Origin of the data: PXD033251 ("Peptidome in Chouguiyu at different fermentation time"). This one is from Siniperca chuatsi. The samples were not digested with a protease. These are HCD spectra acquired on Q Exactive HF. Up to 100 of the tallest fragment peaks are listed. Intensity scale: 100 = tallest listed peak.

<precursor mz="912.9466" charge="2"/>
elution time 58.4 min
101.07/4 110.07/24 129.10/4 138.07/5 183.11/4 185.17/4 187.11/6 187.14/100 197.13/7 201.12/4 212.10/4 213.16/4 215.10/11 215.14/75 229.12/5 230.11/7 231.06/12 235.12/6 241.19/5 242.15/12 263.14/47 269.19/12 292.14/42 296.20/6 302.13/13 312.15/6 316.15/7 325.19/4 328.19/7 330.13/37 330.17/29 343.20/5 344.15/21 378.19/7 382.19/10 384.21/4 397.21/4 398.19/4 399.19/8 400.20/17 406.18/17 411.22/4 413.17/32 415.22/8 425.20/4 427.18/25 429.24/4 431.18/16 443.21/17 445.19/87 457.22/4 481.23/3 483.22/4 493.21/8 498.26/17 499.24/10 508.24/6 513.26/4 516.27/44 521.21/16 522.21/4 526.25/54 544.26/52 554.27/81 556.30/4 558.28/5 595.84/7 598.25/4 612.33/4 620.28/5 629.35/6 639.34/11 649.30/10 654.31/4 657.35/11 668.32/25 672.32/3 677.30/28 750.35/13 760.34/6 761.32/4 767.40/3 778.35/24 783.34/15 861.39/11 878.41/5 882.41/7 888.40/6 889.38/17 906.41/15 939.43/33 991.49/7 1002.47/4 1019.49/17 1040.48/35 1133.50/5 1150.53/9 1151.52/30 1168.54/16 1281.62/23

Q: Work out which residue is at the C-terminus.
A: F, phenylalanine.

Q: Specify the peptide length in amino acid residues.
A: The peptide has 17 residues.

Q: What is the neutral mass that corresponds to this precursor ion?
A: 1823.879 Da, where the mass equals 2 times (m/z − 1.00728).

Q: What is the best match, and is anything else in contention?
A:
- TLDDVIQTGVDNPGHPF, almost certain

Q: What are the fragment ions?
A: imm(Q) = 101.07, imm(H) = 110.07, VI-CO internal = 185.17, DV-CO internal = 187.11, a2 = 187.14, b2-H2O = 197.13, LD-CO internal = 201.12, NP internal = 212.10, VI internal = 213.16, DV internal = 215.10, b2 = 215.14, LD internal = 229.12, QT internal = 230.11, DD internal = 231.06, HP internal = 235.12, IQ internal = 242.15, y2 = 263.14, PGH internal = 292.14, b3-H2O = 312.15, IQT-H2O internal = 325.19, DVI internal = 328.19, DDV internal = 330.13, b3 = 330.17, IQT internal = 343.20, LDD internal = 344.15, y3-H2O = 382.19, y3 = 400.20, NPGH internal = 406.18, b4-H2O = 427.18, b4 = 445.19, y4 = 457.22, a5 = 516.27, b5-H2O = 526.25, b5 = 544.26, y5 = 554.27, a6 = 629.35, b6-H2O = 639.34, b6 = 657.35, y6 = 668.32, y7 = 783.34, y8 = 882.41, y9 = 939.43, y10 = 1040.48, y11-H2O = 1150.53, y11-NH3 = 1151.52, y11 = 1168.54, y12 = 1281.62

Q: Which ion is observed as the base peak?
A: m/z 187.14 corresponds to a2, i.e. the first 2 residues (TL), charge 1+, minus CO.

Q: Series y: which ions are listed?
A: y2, y3, y4, y5, y6, y7, y8, y9, y10, y11 and y12.

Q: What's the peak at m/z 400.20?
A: m/z 400.20, ion y3, the last 3 residues (HPF), charge 1+.

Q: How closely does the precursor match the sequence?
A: A theoretical m/z of 912.9418 puts the error at +5.3 ppm.